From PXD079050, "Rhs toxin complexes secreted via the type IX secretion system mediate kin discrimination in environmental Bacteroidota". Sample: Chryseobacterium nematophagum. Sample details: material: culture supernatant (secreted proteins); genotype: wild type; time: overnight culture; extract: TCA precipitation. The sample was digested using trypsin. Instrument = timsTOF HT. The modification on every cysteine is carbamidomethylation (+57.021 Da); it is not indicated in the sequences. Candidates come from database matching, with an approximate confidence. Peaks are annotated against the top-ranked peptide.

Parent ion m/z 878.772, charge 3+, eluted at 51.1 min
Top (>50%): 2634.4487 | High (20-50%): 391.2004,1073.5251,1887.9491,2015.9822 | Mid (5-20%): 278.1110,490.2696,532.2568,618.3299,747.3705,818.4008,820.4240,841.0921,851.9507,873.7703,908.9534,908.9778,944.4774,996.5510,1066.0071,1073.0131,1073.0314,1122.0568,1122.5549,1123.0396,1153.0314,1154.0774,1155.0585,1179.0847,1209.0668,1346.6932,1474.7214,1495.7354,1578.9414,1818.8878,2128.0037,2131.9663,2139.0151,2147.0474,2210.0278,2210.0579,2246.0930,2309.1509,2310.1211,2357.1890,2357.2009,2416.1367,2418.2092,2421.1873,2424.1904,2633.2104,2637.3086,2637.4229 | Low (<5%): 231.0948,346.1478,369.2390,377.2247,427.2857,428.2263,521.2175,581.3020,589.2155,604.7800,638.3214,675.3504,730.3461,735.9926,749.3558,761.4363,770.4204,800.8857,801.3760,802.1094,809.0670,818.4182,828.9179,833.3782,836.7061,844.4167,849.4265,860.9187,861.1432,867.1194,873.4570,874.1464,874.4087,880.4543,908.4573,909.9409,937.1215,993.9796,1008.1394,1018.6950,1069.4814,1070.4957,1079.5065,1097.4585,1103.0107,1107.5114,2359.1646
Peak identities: 532.2568 = y4, 1346.6932 = y11, 908.9534 = y15++, 1887.9491 = y16 +A, 944.4774 = y16++, 1073.0131 = y18++ +QE, 1122.5549 = y19++ +V, 2357.1890 = y20 +I, 1179.0847 = y20++, 278.1110 = b2 +NY, 391.2004 = b3 +I, 490.2696 = b4 +V, 618.3299 = b5 +Q, 747.3705 = b6 +E, 818.4008 = b7 +A, 2128.0037 = y18-NH3, 730.3461 = b6-NH3, 801.3760 = b7-NH3
Candidate sequences: {"NYIVQEAPIMEPELQ(+0.98)AKFPEMR": "80%", "something unlisted": "20%"}